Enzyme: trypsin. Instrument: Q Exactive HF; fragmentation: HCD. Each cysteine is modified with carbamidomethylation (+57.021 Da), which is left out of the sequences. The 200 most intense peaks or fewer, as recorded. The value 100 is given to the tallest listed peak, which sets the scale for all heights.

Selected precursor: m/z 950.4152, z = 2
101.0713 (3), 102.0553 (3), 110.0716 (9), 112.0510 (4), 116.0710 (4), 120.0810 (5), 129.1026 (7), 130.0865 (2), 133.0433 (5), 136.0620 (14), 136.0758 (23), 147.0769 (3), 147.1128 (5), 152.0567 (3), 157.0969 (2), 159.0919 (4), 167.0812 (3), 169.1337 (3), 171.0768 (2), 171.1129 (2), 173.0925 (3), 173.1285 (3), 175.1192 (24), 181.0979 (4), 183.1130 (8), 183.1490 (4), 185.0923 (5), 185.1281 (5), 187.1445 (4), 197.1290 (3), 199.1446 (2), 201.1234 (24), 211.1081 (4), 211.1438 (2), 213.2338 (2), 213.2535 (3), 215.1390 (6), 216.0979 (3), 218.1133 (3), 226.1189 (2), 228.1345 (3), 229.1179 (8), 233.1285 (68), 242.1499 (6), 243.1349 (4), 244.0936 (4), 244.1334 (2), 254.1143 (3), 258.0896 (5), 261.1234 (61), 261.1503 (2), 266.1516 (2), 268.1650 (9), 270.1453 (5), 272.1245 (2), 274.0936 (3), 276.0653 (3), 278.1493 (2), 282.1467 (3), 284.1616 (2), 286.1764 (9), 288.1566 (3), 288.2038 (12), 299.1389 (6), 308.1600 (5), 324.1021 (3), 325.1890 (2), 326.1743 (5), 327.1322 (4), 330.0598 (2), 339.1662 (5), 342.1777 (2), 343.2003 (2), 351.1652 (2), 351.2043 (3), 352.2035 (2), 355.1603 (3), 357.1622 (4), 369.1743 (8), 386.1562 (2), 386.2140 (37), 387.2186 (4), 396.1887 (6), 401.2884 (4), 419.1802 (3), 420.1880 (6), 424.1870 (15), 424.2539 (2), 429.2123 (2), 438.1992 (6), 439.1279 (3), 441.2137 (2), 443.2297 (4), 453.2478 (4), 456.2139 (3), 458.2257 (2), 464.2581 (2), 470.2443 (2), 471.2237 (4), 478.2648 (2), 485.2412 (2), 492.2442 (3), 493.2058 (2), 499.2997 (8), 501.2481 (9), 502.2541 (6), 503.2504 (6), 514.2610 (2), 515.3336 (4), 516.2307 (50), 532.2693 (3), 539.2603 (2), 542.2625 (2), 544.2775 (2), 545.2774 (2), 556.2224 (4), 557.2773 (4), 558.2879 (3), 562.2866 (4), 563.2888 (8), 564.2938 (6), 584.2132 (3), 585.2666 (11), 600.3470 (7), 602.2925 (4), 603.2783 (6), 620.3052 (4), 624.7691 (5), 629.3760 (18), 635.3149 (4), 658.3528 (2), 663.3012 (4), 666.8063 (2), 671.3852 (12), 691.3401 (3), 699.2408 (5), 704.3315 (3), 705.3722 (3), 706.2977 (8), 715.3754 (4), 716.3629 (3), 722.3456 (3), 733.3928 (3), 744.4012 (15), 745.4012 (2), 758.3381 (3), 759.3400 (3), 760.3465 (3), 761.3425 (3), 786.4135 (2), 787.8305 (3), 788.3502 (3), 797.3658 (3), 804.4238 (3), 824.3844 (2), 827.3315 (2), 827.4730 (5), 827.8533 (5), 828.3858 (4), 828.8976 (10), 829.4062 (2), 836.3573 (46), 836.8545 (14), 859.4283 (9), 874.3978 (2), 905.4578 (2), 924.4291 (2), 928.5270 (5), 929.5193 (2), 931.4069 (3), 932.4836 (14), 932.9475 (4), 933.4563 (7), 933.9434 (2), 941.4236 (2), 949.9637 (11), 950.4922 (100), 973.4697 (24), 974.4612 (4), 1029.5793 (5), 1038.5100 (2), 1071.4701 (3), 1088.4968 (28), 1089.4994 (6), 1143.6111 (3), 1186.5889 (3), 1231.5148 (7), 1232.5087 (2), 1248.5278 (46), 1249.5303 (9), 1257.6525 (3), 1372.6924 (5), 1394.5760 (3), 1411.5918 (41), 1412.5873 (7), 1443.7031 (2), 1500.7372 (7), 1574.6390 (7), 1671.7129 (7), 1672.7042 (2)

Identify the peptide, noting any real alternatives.
1) EVPYYCDNDDNNIIR: 0.99

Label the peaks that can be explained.
a1 102.0553, immonium C(cam) 133.0433, immonium Y 136.0758, y1 175.1192, a2 201.1234, b2-H2O 211.1081, b2 229.1179, y2 288.2038, b3-H2O 308.1600, b3 326.1743, int(NNI) 342.1777, y3 401.2884, int(PYY) 424.1870, int(YCD) 439.1279, b4-H2O 471.2237, y4 515.3336, y10 2+ 624.7691, y5 629.3760, int(PYYCD) 699.2408, y11 2+ 706.2977, y6 744.4012, y6 isotope 745.4012, y12 2+ 787.8305, y13-NH3 2+ 827.8533, y13 2+ 836.3573, y13 2+ isotope 836.8545, y7 859.4283, y8 973.4697, y9-NH3 1071.4701, y9 1088.4968, y9 isotope 1089.4994, y10-NH3 1231.5148, y10-NH3 isotope 1232.5087, y10 1248.5278, y10 isotope 1249.5303, y11-NH3 1394.5760, y11 1411.5918, y11 isotope 1412.5873, y13 1671.7129, y13 isotope 1672.7042

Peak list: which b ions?
b2 and b3.

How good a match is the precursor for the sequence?
We calculate m/z 950.4125, so the error is +2.8 ppm.

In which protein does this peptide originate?
Broad-specificity phosphatase YOR283W (YOR283W, Q12040), residues 4 to 18.